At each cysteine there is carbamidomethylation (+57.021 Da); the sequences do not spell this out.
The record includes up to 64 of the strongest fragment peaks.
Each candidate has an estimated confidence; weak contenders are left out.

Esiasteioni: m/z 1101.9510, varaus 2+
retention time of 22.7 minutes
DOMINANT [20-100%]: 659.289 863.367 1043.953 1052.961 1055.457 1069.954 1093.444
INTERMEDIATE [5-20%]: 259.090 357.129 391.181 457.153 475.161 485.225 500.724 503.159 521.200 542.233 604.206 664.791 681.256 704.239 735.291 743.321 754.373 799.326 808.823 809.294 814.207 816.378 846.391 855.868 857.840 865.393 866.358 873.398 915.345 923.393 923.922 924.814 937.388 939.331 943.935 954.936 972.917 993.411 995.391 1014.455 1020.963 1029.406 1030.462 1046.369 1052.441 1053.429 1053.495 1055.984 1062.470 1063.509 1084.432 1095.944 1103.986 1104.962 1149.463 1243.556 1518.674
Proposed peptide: EETDIAEQKS[+79.9663]EPM[+15.9949]EVDEK
Reliability: good
Molecular formula: C86H140N21O42PS
Mass error: -2.2 ppm
Bonds covered: 5 of 17
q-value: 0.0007
From protein: CREB-binding protein (CREBBP, Q92793)
Position in protein: 1034-1051
Organism: Homo sapiens
Stretches of unproven order: T3-D4, I5-A6, E7-E11, P12-V15, D16-K18
Ion assignments:
- y3, 391.181
- y7, 863.367
- y16++, 972.917
- b2, 259.090
- b4, 475.161
- b6, 659.289
- y13-H2O++, 799.326
- y14-H2O++, 855.868
- y15-H3PO4++, 873.398
- y16-H3PO4++, 923.922
- b4-H2O, 457.153
- p-H3PO4++, 1052.961
- p-CH4SO++, 1069.954
- p-NH3++, 1093.444

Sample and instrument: The sample originates from Homo sapiens. The sample was digested using trypsin. Analysis was carried out on autoflex.